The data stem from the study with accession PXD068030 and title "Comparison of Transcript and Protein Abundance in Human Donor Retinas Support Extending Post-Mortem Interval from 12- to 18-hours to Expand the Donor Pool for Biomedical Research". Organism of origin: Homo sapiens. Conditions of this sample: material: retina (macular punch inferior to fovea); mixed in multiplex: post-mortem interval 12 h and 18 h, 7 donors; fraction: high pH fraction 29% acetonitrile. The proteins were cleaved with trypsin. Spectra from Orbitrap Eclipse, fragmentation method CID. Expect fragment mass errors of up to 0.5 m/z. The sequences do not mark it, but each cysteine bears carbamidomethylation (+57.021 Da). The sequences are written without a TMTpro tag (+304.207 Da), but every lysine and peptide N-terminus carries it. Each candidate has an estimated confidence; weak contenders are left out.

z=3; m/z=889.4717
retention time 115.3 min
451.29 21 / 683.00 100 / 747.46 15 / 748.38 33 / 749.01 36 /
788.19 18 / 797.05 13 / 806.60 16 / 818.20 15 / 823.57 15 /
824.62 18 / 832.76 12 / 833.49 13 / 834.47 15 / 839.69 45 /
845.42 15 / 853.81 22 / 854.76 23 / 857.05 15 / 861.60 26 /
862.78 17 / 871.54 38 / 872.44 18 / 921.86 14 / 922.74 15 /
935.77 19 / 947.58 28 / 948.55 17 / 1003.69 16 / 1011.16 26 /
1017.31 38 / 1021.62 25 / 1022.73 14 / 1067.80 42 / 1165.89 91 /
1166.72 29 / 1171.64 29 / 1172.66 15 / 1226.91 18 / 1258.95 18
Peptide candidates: {"LTDISICQEMPSLEVITLSVN": 0.60}
Observed mass: 2665.393 Da
Ion assignments:
ion	m/z
b_9^2	683.00
b_4	747.46
b_10^2	748.38
b_11-H2O^2	788.19
b_11^2	797.05
b_5	834.47
b_6	947.58
b_6 M+1	948.55
b_15^2	1011.16
b_16^2	1067.80
b_18-H2O^2	1165.89
y_11	1171.64
y_11 M+1	1172.66
b_20-H2O^2	1258.95